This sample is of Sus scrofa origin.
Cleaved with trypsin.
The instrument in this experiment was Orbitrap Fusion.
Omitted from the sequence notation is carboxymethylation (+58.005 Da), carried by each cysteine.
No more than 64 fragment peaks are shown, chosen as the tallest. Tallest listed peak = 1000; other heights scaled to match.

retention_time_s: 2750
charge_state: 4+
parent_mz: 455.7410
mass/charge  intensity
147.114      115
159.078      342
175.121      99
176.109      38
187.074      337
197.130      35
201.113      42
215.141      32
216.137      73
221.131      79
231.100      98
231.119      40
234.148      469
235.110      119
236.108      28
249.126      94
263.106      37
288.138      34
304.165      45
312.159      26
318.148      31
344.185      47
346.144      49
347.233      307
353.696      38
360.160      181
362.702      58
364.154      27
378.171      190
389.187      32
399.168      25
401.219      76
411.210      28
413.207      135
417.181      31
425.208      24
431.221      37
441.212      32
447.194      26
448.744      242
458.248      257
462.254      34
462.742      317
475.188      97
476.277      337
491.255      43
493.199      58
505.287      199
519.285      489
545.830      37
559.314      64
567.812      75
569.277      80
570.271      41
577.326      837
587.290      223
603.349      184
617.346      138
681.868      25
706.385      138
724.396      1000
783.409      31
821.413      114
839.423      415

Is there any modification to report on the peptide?
Modifications to report: none.

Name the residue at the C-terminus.
Arginine, R.

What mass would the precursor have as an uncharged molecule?
The value is 1818.935 Da, the product of (m/z − 1.00728) and 4.

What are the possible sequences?
DRDGRPQVLPVEGPER 99%

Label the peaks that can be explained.
y1 175.121 | y3^2 201.113 | y2 304.165 | y3 401.219 | b7^2 413.207 | y4-NH3 441.212 | b8^2 462.742 | b9^2 519.285 | b10^2 567.812 | y5-H2O 569.277 | y5 587.290 | b11^2 617.346 | b12^2 681.868 | y7 783.409
Probable second peptide in the scan: ADFTEISK (2+), giving y1 147.114 | b2 187.074 | y2 234.148 | y3 347.233 | y4 476.277 | y5 577.326 | y6 724.396 | y7 839.423